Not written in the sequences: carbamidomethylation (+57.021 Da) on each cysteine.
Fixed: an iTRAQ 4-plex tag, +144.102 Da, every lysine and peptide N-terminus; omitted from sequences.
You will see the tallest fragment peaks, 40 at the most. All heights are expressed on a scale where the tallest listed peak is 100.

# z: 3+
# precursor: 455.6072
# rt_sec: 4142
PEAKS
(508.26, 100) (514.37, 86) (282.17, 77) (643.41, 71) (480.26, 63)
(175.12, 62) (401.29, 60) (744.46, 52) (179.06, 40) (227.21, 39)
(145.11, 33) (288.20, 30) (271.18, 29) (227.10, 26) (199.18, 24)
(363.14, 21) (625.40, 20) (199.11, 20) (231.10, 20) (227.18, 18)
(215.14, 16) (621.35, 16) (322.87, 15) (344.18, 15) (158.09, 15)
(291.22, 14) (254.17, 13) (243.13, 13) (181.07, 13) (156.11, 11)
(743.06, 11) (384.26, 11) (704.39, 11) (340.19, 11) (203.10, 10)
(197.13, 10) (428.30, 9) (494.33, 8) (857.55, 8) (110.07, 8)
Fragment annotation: 110.07: Imm-H, 145.11: whole tag, 158.09: y1-NH3, 175.12: y1, 197.13: int LT-H2O, 199.11: int PE-CO, 199.18: int LL-CO, 203.10: int TE-CO, 215.14: int LT, 227.10: int PE, 227.18: int LL, 231.10: int TE, 243.13: int EL, 254.17: a1, 271.18: y2-NH3, 282.17: b1, 288.20: y2, 340.19: int PEL, 344.18: int ELT, 384.26: y3-NH3, 401.29: y3, 480.26: a3, 508.26: b3, 514.37: y4, 621.35: b4, 625.40: y5-H2O, 643.41: y5, 704.39: b5-H2O, 744.46: y6, 857.55: y7
Candidate sequences: {"HPELTELLLR": "99%"}
Molecular formula: C59[13C]3H105N16[15N]O17 | Theoretical neutral mass: 1363.7945 Da | Intensity explained: 84% | Backbone bonds with an ion: 8 of 9 | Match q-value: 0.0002 | Organism: Neisseria gonorrhoeae | Order not shown by the fragments: P2-E3

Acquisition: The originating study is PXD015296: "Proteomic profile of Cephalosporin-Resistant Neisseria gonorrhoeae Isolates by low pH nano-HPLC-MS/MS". The sample originates from Neisseria gonorrhoeae. Experimental condition: material: cells; medium: GC agar; time: 20 h growth; extract: whole-cell lysate, tryptic peptides; itraq channels: reference strain ATCC 49226 (114) and three cephalosporin-resistant clinical isolates (115, 116, 117). Digestion protease: trypsin. For these measurements the instrument was Q Exactive.